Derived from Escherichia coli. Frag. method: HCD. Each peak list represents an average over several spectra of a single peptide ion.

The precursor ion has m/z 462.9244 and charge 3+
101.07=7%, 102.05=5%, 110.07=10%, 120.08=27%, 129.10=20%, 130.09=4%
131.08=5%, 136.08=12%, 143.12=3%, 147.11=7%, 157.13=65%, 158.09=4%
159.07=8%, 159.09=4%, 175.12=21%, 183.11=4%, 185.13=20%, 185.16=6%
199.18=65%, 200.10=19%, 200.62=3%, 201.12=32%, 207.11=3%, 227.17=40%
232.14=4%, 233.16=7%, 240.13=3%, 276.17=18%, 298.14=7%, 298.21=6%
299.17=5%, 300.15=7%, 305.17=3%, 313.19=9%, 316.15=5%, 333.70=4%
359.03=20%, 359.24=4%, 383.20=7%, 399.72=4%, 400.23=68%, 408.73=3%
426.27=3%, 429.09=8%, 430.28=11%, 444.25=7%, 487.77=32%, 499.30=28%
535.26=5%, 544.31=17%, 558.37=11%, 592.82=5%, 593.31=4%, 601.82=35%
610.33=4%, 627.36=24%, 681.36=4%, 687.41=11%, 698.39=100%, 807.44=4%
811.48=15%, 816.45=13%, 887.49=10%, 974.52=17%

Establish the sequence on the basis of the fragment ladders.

The 3+ precursor ion, m/z 462.9244, has neutral mass 1385.751 Da.

y ions read from the C-terminal end; the starting point is water plus a proton (19.018):
y1 175.12: +156.10 = R
y3 359.24: +184.12 = a gap that fits A + L/I (order open)
y4 430.28: +71.04 = A
y5 558.37: +128.09 = K
y6 687.41: +129.04 = E
y7 816.45: +129.04 = E
y8 887.49: +71.04 = A
y9 974.52: +87.03 = S
End of the y ladder to MH+: 412.24 = a gap of unknown composition

b series, N-terminal residue first, counted from a proton (1.007):
b2 185.13: +184.12 = a gap that fits A + L/I (order open)
b3 300.15: +115.02 = D

Across the two ladders, b 300.15 to the complement of y 974.52: 113.10 = L/I

Result: [gap 184.12]DLSAEEKA[gap 184.12]R, incomplete where a mass is shown. L stands for leucine or isoleucine, which have the same mass.

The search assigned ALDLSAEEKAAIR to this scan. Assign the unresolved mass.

- AL: calculated 184.121, observed 184.12
- AI: calculated 184.121, observed 184.12
Whole peptide: calculated 1385.751 Da, measured 1385.751.

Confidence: 0.99
Assignments: 102.05 [immonium E], 157.13 [a2], 158.09 [y1-NH3], 175.12 [y1], 185.13 [b2], 298.14 [internal DLS-H2O], 300.15 [b3], 316.15 [internal DLS], 359.24 [y3], 399.72 [y7-H2O++], 408.73 [y7++], 430.28 [y4], 444.25 [y8++], 487.77 [y9++], 544.31 [y10++], 558.37 [y5], 592.82 [y11-H2O++], 593.31 [y11-NH3++], 601.82 [y11++], 687.41 [y6], 816.45 [y7], 887.49 [y8], 974.52 [y9]